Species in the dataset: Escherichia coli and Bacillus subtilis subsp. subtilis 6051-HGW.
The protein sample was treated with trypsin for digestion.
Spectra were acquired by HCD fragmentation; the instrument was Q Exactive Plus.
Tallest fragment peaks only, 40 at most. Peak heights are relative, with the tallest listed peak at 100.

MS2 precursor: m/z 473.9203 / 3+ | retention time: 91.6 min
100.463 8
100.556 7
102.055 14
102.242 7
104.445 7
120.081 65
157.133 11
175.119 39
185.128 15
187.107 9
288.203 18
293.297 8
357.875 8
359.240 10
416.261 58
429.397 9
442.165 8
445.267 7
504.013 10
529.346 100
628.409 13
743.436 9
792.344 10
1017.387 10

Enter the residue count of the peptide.
Length: 12 residues.

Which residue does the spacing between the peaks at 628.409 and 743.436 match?
A residue mass of 115.027, that of aspartate (D), matches the observed gap of 115.027.

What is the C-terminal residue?
That is arginine (R).

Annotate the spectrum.
y1+ at 175.12; y2+ at 288.20; y3+ at 416.26; y4+ at 529.35; y5+ at 628.41; y6+ at 743.44; b2+ at 185.13; b7+ at 792.34; a2+ at 157.13; immonium E at 102.06; immonium F at 120.08

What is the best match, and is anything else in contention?
1. LAFSEEDVLQLR [0.99]